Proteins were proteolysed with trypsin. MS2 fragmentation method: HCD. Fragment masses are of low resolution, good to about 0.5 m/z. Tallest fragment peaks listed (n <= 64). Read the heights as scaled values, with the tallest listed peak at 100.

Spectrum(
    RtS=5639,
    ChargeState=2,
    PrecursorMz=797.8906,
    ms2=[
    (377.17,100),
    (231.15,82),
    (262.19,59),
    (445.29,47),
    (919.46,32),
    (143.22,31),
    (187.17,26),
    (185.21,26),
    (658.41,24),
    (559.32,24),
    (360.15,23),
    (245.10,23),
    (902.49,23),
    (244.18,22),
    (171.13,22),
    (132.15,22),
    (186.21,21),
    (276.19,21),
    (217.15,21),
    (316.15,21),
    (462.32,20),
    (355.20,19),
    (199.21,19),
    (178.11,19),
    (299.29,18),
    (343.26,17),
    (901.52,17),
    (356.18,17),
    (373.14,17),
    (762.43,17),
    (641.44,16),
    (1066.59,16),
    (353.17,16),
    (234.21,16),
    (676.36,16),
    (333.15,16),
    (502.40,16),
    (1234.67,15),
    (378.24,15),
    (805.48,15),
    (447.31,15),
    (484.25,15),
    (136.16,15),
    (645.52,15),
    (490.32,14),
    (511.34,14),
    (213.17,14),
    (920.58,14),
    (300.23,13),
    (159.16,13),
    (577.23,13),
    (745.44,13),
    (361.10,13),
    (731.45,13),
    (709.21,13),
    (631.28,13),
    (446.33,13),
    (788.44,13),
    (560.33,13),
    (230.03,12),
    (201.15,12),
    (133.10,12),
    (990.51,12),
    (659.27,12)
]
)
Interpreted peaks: 132.15 (y1 +L) | 231.15 (y2 +V) | 262.19 (b2 +FN) | 377.17 (b3 +D) | 490.32 (b4 +L) | 805.48 (b7 +GEE) | 1066.59 (b9 +NF) | 213.17 (y2-H2O) | 511.34 (y5-H2O) | 244.18 (b2-H2O) | 245.10 (b2-NH3) | 360.15 (b3-NH3) | 234.21 (a2) | 462.32 (a4) | 658.41 (y6-H2O or b6-H2O) | 676.36 (b6 or y6) | 919.46 (y8 or b8) | 378.24 (b3 isotope)
Leading candidate: FNDLGEENFQGLVL 99%
PTMs: none | Calculated monoisotopic mass: 1593.7675 Da | Mass error: -0.5 ppm | Backbone bonds with an ion: 7 of 13 | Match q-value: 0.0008 | Specificity: one end was not made by the enzyme | Order not shown by the fragments: F1-N2, G5-E7, N8-F9, Q10-L12